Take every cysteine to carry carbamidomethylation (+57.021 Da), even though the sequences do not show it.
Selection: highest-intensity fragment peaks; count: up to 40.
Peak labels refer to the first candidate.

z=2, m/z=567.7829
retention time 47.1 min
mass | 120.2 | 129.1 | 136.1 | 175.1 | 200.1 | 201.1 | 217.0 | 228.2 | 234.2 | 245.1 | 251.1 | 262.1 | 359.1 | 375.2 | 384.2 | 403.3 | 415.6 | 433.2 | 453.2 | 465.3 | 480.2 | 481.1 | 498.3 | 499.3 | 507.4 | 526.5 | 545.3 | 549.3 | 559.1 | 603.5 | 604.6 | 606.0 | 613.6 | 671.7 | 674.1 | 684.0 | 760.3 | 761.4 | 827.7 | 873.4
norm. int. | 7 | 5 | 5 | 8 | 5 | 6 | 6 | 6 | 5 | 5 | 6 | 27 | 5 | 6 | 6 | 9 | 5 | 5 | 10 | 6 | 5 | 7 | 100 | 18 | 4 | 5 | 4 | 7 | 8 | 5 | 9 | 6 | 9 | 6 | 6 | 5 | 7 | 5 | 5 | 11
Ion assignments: 175.1 -> y_1 | 234.2 -> a_2 | 245.1 -> b_2-NH3 | 262.1 -> b_2 | 375.2 -> b_3 | 384.2 -> y_3-NH3 | 480.2 -> y_4-H2O | 481.1 -> y_4-NH3 | 498.3 -> y_4 | 499.3 -> y_4+i | 760.3 -> y_6 | 873.4 -> y_7
Best match: FNLFDPPER
Posterior probability: 99%
Could also be: n/a
Modifications: none
Formula: C53H75N13O15
Error: +0.6 ppm
Share of listed intensity explained: 55%
Bond coverage: 4 of 8
Order not fixed by the main ion series: F1-N2, F4-D5, P6-E8

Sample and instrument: Material from Arabidopsis thaliana was analysed. Sample conditions: treatment: CLE45 peptide; material: roots; dose: 20 nM; time: 3 h treatment; extract: anti-GFP immunoprecipitate, gel lane 15-250 kDa. Digestion was done with trypsin. Data were collected on Orbitrap Fusion. Fragment masses are of low resolution, good to about 0.5 m/z.